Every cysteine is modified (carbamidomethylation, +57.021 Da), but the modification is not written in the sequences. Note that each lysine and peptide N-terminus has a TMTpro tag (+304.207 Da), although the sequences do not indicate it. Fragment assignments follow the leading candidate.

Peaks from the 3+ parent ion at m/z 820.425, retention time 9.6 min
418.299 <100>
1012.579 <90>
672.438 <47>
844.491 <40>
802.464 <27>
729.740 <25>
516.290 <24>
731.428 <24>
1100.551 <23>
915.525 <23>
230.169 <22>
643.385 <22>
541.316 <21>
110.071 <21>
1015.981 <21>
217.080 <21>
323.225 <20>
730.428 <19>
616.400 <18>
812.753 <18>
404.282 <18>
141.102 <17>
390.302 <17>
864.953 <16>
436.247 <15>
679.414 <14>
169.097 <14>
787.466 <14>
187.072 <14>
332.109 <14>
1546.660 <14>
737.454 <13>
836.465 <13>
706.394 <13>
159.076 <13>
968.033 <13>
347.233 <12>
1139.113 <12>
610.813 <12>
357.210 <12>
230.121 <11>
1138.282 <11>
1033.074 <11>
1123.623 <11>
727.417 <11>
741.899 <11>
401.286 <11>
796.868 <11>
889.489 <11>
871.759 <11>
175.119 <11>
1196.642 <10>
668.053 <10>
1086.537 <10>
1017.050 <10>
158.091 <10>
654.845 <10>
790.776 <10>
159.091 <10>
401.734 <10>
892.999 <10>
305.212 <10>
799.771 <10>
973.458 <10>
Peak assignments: y1 +R (175.119), y3 +LL (401.286), y6 +SAI (672.438), y7 +D (787.466), y8 +G (844.491), y9 +A (915.525), y10 +P (1012.579), b1 +L (418.299), b3 +PT (616.400), b4 +D (731.428), b5 +A (802.464), b6 +S (889.489), y1-NH3 (158.091), y13-H2O++ (654.845), a1 (390.302), int. PA-CO (141.102), int. AS (159.076), int. PA (169.097), int. DA (187.072), int. TD (217.080), int. SED (332.109), tag ion (305.212)
Assignment: LPTDASEDADQPAGDSAILLR, confident, 99%
Molecular formula: C98[13C]7H172N26[15N]2O39 | Bond coverage: 12 of 20 | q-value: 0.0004 | Protein's organism: Homo sapiens | Residues whose order the peaks leave open: P2-T3, E7-Q11, S16-I18

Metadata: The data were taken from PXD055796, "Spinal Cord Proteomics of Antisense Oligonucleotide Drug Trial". The sample originates from Homo sapiens. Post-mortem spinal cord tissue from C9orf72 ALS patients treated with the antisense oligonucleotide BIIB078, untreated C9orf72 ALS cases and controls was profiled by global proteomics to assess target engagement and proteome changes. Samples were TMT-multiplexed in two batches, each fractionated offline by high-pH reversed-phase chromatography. Experimental condition: run type: fraction series; material: spinal cord tissue; extract: high-pH reversed-phase peptide fraction; fraction: 49. Protease: trypsin. Spectra from Orbitrap Astral, fragmentation method HCD.